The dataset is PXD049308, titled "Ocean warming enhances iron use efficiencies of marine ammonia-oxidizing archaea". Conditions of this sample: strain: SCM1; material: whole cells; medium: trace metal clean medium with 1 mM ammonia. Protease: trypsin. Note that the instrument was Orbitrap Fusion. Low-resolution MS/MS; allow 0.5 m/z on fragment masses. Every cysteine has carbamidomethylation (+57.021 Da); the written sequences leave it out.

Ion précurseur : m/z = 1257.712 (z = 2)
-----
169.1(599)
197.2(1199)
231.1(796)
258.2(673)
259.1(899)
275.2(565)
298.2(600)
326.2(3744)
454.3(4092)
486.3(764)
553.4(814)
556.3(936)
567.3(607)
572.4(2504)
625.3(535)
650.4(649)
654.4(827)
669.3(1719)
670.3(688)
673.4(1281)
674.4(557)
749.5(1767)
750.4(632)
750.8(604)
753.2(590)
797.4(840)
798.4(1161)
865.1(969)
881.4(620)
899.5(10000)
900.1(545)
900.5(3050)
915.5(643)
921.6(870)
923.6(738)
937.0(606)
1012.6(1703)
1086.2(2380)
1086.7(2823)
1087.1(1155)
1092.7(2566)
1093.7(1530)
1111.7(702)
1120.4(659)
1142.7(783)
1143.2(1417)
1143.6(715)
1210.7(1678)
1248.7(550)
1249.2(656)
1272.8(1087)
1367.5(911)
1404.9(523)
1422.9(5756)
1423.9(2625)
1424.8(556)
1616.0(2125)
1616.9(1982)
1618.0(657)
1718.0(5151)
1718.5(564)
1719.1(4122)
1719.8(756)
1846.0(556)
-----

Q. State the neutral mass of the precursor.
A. 2513.409 Da = 2 × (m/z − 1.00728).

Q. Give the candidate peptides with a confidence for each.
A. TEIPVEKPVVPDVVIPETPSIQK
Assignment confidence: confident

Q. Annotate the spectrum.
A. 231.1: b2, 258.2: y2-17, 275.2: y2, 326.2: b3-18, 572.4: y5, 654.4: y12-18^2, 669.3: b6, 670.3: b6 M+1, 673.4: y6, 674.4: y6 M+1, 797.4: b7, 881.4: y8-18, 899.5: y8, 921.6: b17^2, 923.6: y17^2, 1012.6: y9, 1086.2: y20^2, 1092.7: b10, 1111.7: y10, 1142.7: y21^2, 1210.7: y11, 1248.7: prec-18^2, 1404.9: y13-18, 1422.9: y13, 1423.9: y13 M+1, 1616.0: b15, 1616.9: b15 M+1, 1718.0: y16, 1846.0: y17

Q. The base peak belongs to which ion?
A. m/z 899.5 is y8: the last 8 residues (PETPSIQK), charge 1+.